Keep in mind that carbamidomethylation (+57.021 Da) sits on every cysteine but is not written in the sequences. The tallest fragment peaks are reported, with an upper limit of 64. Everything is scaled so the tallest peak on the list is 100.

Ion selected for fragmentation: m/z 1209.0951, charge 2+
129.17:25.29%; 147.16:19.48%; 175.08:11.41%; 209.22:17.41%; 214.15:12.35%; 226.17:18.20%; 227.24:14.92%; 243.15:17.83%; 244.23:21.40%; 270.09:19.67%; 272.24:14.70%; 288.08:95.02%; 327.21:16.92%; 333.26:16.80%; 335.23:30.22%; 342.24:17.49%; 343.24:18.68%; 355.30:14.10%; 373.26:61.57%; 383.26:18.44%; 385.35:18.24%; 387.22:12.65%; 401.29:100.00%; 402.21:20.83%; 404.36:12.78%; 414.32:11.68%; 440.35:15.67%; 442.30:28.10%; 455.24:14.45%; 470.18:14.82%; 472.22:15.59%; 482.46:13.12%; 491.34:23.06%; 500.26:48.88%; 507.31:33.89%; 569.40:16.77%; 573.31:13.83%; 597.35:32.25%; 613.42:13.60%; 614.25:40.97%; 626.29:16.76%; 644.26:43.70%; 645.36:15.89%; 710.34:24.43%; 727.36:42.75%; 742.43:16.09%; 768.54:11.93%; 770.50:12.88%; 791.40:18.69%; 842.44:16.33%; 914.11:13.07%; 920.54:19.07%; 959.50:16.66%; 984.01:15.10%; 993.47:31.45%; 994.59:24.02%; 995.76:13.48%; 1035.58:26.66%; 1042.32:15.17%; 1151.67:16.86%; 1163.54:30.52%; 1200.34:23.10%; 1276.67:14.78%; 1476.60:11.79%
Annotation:
- 129.17: y1-18
- 147.16: y1
- 270.09: b3-18
- 288.08: b3
- 335.23: y3
- 373.26: a4
- 383.26: b4-18
- 401.29: b4
- 402.21: b4 M+1
- 472.22: a5
- 500.26: b5
- 507.31: y5
- 597.35: b6-17
- 614.25: b6
- 626.29: y6-18
- 644.26: y6
- 645.36: y6 M+1
- 710.34: b7-17
- 727.36: b7
- 791.40: y7
- 842.44: b8
- 920.54: y8
- 959.50: y17^2+
- 1035.58: y9
- 1151.67: y21^2+
- 1163.54: y10
- 1200.34: p-18^2+
- 1276.67: y11
Top candidate: DGDIVNIDVTVIKDEFHGDTSK 99%
Modified residues: none; Formula: C104H165N27O39; Error: -0.1 ppm; Share of listed intensity explained: 60%; Backbone bonds with an ion: 16 of 21; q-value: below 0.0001; Observed mass: 2416.176 Da

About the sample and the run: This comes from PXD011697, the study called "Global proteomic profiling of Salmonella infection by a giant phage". Experimental condition: organism: Salmonella enterica serovar Typhimurium; material: cells; medium: M9CA medium with glucose. Protein cleavage by trypsin. These spectra were measured on Orbitrap Fusion Lumos. The fragment scans are low resolution (about ±0.5 m/z).